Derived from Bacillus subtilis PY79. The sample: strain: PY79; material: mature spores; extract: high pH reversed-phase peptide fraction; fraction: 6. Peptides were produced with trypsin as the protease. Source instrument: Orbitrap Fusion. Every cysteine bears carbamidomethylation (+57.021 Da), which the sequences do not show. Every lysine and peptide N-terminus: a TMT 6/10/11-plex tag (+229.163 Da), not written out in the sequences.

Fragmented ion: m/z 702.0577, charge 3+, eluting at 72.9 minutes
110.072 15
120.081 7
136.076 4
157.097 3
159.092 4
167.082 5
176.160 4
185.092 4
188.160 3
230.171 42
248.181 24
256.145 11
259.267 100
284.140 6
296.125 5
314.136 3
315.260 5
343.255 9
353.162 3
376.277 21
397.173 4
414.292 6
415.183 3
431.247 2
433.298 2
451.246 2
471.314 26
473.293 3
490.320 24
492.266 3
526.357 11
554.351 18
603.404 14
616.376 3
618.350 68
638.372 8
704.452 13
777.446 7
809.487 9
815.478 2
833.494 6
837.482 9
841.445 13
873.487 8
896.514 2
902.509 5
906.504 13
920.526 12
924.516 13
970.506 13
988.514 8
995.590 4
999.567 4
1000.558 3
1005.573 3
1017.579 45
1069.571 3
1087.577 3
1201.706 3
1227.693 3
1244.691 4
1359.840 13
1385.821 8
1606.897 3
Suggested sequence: LAGM[+15.9949]PWSVPSETLNK - 99%
Modified residues: oxidation on M4
Chemical formula: C89[13C]8H156N20[15N]2O27S
Monoisotopic mass: 2103.1440 Da
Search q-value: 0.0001
Protein's organism: Bacillus subtilis
Measured neutral mass: 2103.151 Da
Peak annotations:
110.072 15 unassigned
120.081 7 unassigned
136.076 4 unassigned
157.097 3 int. PS-CO
159.092 4 imm W
167.082 5 int. PS-H2O
176.160 4 unassigned
185.092 4 int. PS
188.160 3 unassigned
230.171 42 cleaved tag
248.181 24 unassigned
256.145 11 int. PW-CO
259.267 100 unassigned
284.140 6 int. PW
296.125 5 int. PSE-H2O
314.136 3 int. PSE
315.260 5 a1
343.255 9 b1
353.162 3 unassigned
376.277 21 y1
397.173 4 unassigned
414.292 6 b2
415.183 3 int. PSET
431.247 2 unassigned
433.298 2 unassigned
451.246 2 unassigned
471.314 26 b3
473.293 3 y2-NH3
490.320 24 y2
492.266 3 unassigned
526.357 11 unassigned
554.351 18 b4-CH4SO
603.404 14 y3
616.376 3 unassigned
618.350 68 b4
638.372 8 unassigned
704.452 13 y4
777.446 7 unassigned
809.487 9 unassigned
815.478 2 y5-H2O
833.494 6 y5
837.482 9 b6-CH4SO
841.445 13 unassigned
873.487 8 unassigned
896.514 2 unassigned
902.509 5 y6-H2O
906.504 13 unassigned
920.526 12 y6
924.516 13 b7-CH4SO
970.506 13 b7-H2O
988.514 8 b7
995.590 4 unassigned
999.567 4 y7-H2O
1000.558 3 y7-NH3
1005.573 3 unassigned
1017.579 45 y7
1069.571 3 b8-H2O
1087.577 3 b8
1201.706 3 unassigned
1227.693 3 unassigned
1244.691 4 unassigned
1359.840 13 unassigned
1385.821 8 unassigned
1606.897 3 unassigned